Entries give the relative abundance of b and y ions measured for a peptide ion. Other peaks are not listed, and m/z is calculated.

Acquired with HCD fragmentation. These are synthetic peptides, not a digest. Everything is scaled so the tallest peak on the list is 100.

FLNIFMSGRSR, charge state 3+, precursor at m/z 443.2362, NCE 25
    Peak: 534.274, Intensity: 100 y9^2+
    Peak: 590.816, Intensity: 22 y10^2+
    Peak: 420.711, Intensity: 12 y7^2+
    Peak: 477.253, Intensity: 11 y8^2+
    Peak: 261.160, Intensity: 7 b2
    Peak: 375.203, Intensity: 4 b3
    Peak: 347.177, Intensity: 1 y6^2+

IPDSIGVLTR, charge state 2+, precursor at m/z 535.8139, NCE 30
    Peak: 479.272, Intensity: 100 y9^2+
    Peak: 545.341, Intensity: 27 y5
    Peak: 860.484, Intensity: 22 y8
    Peak: 957.536, Intensity: 18 y9
    Peak: 745.457, Intensity: 16 y7
    Peak: 413.203, Intensity: 6 b4
    Peak: 658.425, Intensity: 6 y6
    Peak: 211.144, Intensity: 5 b2
    Peak: 389.251, Intensity: 5 y3
    Peak: 488.319, Intensity: 3 y4
    Peak: 276.167, Intensity: 2 y2
    Peak: 326.171, Intensity: 2 b3
    Peak: 175.119, Intensity: 1 y1
    Peak: 526.287, Intensity: 1 b5

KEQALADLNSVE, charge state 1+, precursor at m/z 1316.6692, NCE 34
    Peak: 756.389, Intensity: 100 b7
    Peak: 641.362, Intensity: 63 b6
    Peak: 570.325, Intensity: 56 b5
    Peak: 869.473, Intensity: 50 b8
    Peak: 983.516, Intensity: 34 b9
    Peak: 457.241, Intensity: 26 b4
    Peak: 1070.548, Intensity: 22 b10
    Peak: 1169.616, Intensity: 22 b11
    Peak: 258.145, Intensity: 16 b2
    Peak: 386.203, Intensity: 16 b3
    Peak: 860.436, Intensity: 5 y8
    Peak: 1059.532, Intensity: 4 y10

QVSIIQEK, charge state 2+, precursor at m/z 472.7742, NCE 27
    Peak: 717.414, Intensity: 100 y6
    Peak: 517.298, Intensity: 85 y4
    Peak: 404.214, Intensity: 22 y3
    Peak: 276.155, Intensity: 14 y2
    Peak: 630.382, Intensity: 13 y5
    Peak: 228.134, Intensity: 11 b2
    Peak: 816.483, Intensity: 10 y7
    Peak: 147.113, Intensity: 6 y1
    Peak: 359.211, Intensity: 6 y6^2+
    Peak: 315.695, Intensity: 2 y5^2+

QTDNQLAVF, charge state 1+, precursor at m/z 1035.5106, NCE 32
    Peak: 459.183, Intensity: 100 b4
    Peak: 587.242, Intensity: 31 b5
    Peak: 700.326, Intensity: 29 b6
    Peak: 771.363, Intensity: 24 b7
    Peak: 230.114, Intensity: 20 b2

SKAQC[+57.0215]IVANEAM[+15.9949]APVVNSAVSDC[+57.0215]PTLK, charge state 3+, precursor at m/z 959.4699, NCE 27
    Peak: 1191.567, Intensity: 100 y11
    Peak: 1486.757, Intensity: 83 y14
    Peak: 820.387, Intensity: 80 y7
    Peak: 919.455, Intensity: 68 y8
    Peak: 743.882, Intensity: 63 y14^2+
    Peak: 1077.525, Intensity: 56 y10
    Peak: 1290.636, Intensity: 53 y12
    Peak: 1390.645, Intensity: 52 b13
    Peak: 618.328, Intensity: 44 y5
    Peak: 787.413, Intensity: 42 b7
    Peak: 990.492, Intensity: 41 y9
    Peak: 458.297, Intensity: 38 y4
    Peak: 1172.573, Intensity: 23 b11
    Peak: 688.345, Intensity: 22 b6
    Peak: 586.790, Intensity: 21 b11^2+
    Peak: 1319.608, Intensity: 20 b12
    Peak: 551.271, Intensity: 17 b10^2+
    Peak: 660.308, Intensity: 17 b12^2+
    Peak: 1557.794, Intensity: 17 y15
    Peak: 695.826, Intensity: 16 b13^2+
    Peak: 1101.536, Intensity: 16 b10
    Peak: 733.355, Intensity: 15 y6
    Peak: 779.401, Intensity: 15 y15^2+
    Peak: 858.450, Intensity: 15 b8
    Peak: 972.493, Intensity: 15 b9
    Peak: 1389.704, Intensity: 12 y13
    Peak: 793.887, Intensity: 10 b15^2+
    Peak: 147.113, Intensity: 8 y1
    Peak: 216.134, Intensity: 7 b2
    Peak: 575.261, Intensity: 7 b5
    Peak: 900.443, Intensity: 7 b17^2+
    Peak: 260.197, Intensity: 6 y2
    Peak: 1231.590, Intensity: 6 y23^2+
    Peak: 1586.766, Intensity: 6 b15
    Peak: 1685.835, Intensity: 6 b16
    Peak: 415.230, Intensity: 5 b4
    Peak: 361.245, Intensity: 4 y3
    Peak: 843.421, Intensity: 4 b16^2+
    Peak: 1704.829, Intensity: 4 y16
    Peak: 486.750, Intensity: 3 b9^2+

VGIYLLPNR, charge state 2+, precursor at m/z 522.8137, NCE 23
    Peak: 775.446, Intensity: 100 y6
    Peak: 386.215, Intensity: 75 y3
    Peak: 612.383, Intensity: 72 y5
    Peak: 499.299, Intensity: 67 y4
    Peak: 270.181, Intensity: 33 b3
    Peak: 546.329, Intensity: 26 b5
    Peak: 659.413, Intensity: 23 b6
    Peak: 433.245, Intensity: 22 b4
    Peak: 444.769, Intensity: 18 y7^2+
    Peak: 945.552, Intensity: 18 y8
    Peak: 388.227, Intensity: 10 y6^2+
    Peak: 888.530, Intensity: 6 y7
    Peak: 157.097, Intensity: 4 b2
    Peak: 175.119, Intensity: 4 y1
    Peak: 473.279, Intensity: 1 y8^2+

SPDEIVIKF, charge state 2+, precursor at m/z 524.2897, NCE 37
    Peak: 294.181, Intensity: 100 y2
    Peak: 429.162, Intensity: 65 b4
    Peak: 542.246, Intensity: 55 b5
    Peak: 185.092, Intensity: 39 b2
    Peak: 300.119, Intensity: 34 b3
    Peak: 166.086, Intensity: 31 y1
    Peak: 641.314, Intensity: 27 b6
    Peak: 407.265, Intensity: 23 y3
    Peak: 480.774, Intensity: 19 y8^2+
    Peak: 863.487, Intensity: 18 y7
    Peak: 506.334, Intensity: 17 y4
    Peak: 619.418, Intensity: 10 y5
    Peak: 748.460, Intensity: 8 y6
    Peak: 754.398, Intensity: 2 b7
    Peak: 960.540, Intensity: 2 y8